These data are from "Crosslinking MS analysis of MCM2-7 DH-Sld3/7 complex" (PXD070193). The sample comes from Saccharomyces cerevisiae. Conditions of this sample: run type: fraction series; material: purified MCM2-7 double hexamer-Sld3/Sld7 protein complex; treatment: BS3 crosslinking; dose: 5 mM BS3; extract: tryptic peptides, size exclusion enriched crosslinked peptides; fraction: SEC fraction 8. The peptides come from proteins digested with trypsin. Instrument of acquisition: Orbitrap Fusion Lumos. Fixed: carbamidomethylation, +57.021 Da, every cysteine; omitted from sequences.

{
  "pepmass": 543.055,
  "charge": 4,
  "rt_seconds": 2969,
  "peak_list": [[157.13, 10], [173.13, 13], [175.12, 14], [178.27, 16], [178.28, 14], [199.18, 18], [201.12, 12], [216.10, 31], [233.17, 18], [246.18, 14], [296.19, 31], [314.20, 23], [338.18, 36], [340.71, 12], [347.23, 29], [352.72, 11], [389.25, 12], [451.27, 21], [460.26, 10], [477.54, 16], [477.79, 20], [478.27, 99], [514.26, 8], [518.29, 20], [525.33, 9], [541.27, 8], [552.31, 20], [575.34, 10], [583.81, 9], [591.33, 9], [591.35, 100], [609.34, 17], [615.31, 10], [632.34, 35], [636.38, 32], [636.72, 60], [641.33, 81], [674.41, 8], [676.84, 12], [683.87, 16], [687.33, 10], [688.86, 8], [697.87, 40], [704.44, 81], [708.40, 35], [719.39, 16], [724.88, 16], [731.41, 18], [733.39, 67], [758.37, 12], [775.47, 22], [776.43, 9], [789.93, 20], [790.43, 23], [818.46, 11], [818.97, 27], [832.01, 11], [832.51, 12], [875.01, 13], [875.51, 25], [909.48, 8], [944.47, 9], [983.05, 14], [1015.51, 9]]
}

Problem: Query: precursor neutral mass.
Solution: Take the m/z, subtract 1.00728, multiply what remains by 4, and you get 2168.191 Da.

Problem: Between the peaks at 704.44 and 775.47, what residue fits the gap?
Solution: The spacing comes out at 71.03. That corresponds to alanine (A), residue mass 71.04.

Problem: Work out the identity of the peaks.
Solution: y2 +VK (246.18) | y3 +T (347.23) | y4 +M (478.27) | y5 +I (591.35) | y6 +L (704.44) | y6^2+ (352.72) | y7 +A (775.47) | y13^2+ (731.41) | b2 +SI (201.12) | b3 +H (338.18) | b4 +I (451.27) | b5 +T (552.31) | b6 +G (609.34) | b7 +V (708.40) | b9 +SN (909.48) | b11^2+ +KE (583.81) | b12^2+ +D (641.33) | b13^2+ +L (697.87) | b14^2+ +A (733.39) | b15^2+ +L (789.93) | y4-18 (460.26) | b6-18 (591.33) | b13-18^2+ (688.86) | b14-17^2+ (724.88) | a2 (173.13) | b15^2+ M+1 (790.43)

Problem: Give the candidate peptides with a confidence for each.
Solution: SIHITGVSNKEDLALIMTVK
P(correct): 99%

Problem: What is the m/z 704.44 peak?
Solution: What appears at m/z 704.44 is y6, namely the last 6 residues (LIMTVK), charge 1+.